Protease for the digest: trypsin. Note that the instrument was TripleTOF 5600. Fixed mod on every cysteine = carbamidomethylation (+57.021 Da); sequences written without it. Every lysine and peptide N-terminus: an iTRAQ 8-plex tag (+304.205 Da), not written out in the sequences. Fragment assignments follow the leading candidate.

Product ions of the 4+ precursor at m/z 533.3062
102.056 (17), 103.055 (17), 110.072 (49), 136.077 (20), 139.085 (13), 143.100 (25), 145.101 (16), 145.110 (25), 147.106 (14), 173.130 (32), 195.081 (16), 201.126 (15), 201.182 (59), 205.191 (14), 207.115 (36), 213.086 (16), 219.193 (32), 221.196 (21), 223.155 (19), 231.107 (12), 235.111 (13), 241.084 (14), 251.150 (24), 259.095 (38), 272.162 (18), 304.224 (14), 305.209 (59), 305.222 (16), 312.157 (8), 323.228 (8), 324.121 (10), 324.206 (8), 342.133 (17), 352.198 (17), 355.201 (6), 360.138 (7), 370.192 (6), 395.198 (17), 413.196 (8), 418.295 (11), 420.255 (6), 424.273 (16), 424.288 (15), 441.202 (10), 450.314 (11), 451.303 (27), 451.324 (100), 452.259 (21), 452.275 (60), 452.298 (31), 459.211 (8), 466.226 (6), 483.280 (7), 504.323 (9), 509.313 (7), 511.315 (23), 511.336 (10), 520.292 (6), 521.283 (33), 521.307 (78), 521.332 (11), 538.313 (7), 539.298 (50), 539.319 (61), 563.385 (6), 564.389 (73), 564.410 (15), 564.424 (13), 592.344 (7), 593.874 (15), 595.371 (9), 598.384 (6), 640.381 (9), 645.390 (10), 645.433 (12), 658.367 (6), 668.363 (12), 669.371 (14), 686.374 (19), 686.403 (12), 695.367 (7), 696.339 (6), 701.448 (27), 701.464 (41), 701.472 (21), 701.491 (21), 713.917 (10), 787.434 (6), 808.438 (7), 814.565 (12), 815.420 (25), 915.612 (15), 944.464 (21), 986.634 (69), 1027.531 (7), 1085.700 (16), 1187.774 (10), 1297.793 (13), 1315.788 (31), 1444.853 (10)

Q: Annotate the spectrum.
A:
- y1 +K, 451.324
- y2 +L, 564.410
- y3 +H, 701.464
- y6 +ATL, 986.634
- y7 +V, 1085.700
- y8^2+ +T, 593.874
- y9 +E, 1315.788
- y10 +E, 1444.853
- b1 +F, 452.275
- b2 +S, 539.319
- b3 +F, 686.374
- b4 +E, 815.420
- b5 +E, 944.464
- y9-H2O, 1297.793
- y10-H2O^2+, 713.917
- y11-H2O^2+, 787.434
- b2-H2O, 521.307
- b3-H2O, 668.363
- a1, 424.288
- a2, 511.315
- int(TVA), 272.162
- int(EET-H2O), 342.133
- int(TLH), 352.198
- int(EET), 360.138
- int(EETV), 459.211
- E immonium, 102.056
- H immonium, 110.072

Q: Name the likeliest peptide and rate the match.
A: FSFEETVATLHLK
How sure: 0.99

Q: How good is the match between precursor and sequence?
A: Computed m/z 533.3068, giving -1.2 ppm error.

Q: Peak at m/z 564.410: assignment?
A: The ion y2 gives the peak at m/z 564.410; it corresponds to the last 2 residues (LK), charge 1+.

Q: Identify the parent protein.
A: Water stress and hypersensitive response domain-containing protein (Ahy_A07g031510, A0A445C427), residues 194 to 206.